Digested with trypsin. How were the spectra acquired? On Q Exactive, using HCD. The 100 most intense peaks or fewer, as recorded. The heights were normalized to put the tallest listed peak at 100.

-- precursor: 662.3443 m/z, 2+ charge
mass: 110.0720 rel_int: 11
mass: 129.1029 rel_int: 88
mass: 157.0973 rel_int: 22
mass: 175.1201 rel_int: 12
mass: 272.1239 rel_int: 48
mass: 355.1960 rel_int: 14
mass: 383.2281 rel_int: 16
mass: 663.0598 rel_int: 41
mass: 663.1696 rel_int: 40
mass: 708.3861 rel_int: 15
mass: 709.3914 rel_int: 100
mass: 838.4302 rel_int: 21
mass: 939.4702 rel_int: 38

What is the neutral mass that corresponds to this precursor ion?
Taking the proton mass 1.00728 off the m/z and then multiplying by 2 gives 1322.674 Da.

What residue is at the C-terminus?
R (arginine).

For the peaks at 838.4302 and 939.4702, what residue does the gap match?
Measured gap 101.0400 versus residue mass 101.0477: a match to threonine (T).

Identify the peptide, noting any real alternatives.
GVDLTEPTQPTR(+10) (confident)

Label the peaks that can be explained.
| m/z | ion |
|---|---|
| 709.39 | y6 |
| 129.10 | a2 |
| 272.12 | b3 |
| 939.47 | y8 |
| 157.10 | b2 |
| 838.43 | y7 |
| 383.23 | y3 |
| 355.20 | y6(2+) |

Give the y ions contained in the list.
y3, y6, y7 and y8.

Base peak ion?
The peak at m/z 709.3914 is the ion y6, which here means the last 6 residues (PTQPTR), charge 1+.